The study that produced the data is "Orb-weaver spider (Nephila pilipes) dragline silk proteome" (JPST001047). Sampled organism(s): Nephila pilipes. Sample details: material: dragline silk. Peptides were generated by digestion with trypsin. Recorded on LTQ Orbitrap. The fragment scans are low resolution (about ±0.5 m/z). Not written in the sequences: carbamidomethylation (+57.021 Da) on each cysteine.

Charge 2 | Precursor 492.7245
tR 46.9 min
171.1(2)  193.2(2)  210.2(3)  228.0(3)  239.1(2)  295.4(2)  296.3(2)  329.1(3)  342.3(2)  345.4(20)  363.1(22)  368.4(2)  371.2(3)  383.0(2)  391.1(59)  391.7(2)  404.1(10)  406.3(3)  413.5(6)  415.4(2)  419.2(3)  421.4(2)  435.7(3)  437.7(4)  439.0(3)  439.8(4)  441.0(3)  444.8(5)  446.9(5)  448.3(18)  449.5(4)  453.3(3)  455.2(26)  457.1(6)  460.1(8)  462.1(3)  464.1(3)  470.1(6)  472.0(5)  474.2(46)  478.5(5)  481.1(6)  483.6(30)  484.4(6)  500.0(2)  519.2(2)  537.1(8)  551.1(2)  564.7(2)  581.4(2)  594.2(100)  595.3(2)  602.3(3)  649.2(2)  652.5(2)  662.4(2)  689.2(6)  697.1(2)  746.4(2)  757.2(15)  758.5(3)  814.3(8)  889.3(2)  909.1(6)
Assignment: GIGYGPGSGYG (confidence 0.50); GLGYGPGSGYG (confidence 0.50)
Fragment annotation (best match): 228.0: b3, 363.1: a4, 383.0: y4, 391.1: b4, 448.3: b5, 483.6: precursor-H2O²⁺, 519.2: y6-H2O, 537.1: y6, 594.2: y7, 595.3: y7 iso1, 602.3: b7, 689.2: b8, 757.2: y8, 814.3: y9